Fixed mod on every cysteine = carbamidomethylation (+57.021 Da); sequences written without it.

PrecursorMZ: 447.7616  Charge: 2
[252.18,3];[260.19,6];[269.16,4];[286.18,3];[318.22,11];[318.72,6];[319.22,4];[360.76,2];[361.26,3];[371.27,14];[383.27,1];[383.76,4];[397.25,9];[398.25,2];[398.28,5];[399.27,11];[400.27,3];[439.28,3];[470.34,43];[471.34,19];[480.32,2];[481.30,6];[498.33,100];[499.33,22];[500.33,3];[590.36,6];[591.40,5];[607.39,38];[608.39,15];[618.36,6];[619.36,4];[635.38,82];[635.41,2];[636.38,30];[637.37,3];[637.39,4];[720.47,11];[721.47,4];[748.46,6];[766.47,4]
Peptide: REIVHIQ, about even, 50%; or REIVHLQ, about even, 50%
Mass alone cannot separate the I and L versions.
Annotated peaks, taking the likeliest candidate: {"b4": 498.33, "b5": 635.38, "a4": 470.34, "a5": 607.39, "b4 M+1": 499.33, "a3": 371.27, "b5^2": 318.22, "y6-H2O or a6": 720.47, "b3": 399.27, "y3": 397.25, "b5-NH3": 618.36, "b6": 748.46, "y2": 260.19, "b4-NH3": 481.30, "b2-NH3": 269.16, "b3 M+1": 400.27, "b2": 286.18, "b4-H2O": 480.32, "y3 M+1": 398.25}

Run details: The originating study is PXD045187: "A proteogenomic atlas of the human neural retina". Organism: Homo sapiens. The sample: material: neural retina; clinical group: healthy (no visual impairment). The protein sample was treated with chymotrypsin for digestion. Spectrometer: timsTOF Pro 2. Fragment tolerance: 0.5 m/z.